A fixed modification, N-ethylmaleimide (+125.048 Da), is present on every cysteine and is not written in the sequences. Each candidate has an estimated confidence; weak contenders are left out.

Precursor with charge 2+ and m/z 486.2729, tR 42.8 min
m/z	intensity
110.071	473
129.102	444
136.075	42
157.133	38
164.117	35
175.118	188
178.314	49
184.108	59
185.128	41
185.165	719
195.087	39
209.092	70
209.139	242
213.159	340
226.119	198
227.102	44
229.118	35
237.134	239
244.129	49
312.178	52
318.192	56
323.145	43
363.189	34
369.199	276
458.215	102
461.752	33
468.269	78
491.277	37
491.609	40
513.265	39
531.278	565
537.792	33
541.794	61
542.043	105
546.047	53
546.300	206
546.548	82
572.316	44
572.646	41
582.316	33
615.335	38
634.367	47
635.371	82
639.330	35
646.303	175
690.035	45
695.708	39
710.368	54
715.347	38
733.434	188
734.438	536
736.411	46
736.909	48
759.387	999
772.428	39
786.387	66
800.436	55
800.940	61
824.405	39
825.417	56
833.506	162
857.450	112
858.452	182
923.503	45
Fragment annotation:
363.189  y3 +SEK
531.278  y5 +PA
646.303  y6 +D
759.387  y7 +I
858.452  y8 +V
213.159  b2 +LV
129.102  y1-H2O
513.265  y5-H2O
185.165  a2
Matches: {"LVIDPASEK": "low", "LVLDPASEK": "low"}
Mass alone cannot separate the I and L versions.
Measured neutral mass: 970.531 Da
Likely co-fragmented peptide: DKPEERPTVLLLHANAGNVGHR, 5+, precursor 485.46. Ions: y1 175.118, b2 244.129, y2 312.178, y3 369.199, y4 468.269, y6 639.330, y7 710.368

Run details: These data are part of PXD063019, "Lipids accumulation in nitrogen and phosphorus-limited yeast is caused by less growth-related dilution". Organisms in this study: Yarrowia lipolytica and Rhodotorula toruloides. Recorded for this sample: strain: IFO0880; material: cells; method: label-free data-dependent acquisition, Orbitrap Fusion Lumos. Protease for the digest: trypsin. Ion dissociation was performed by HCD.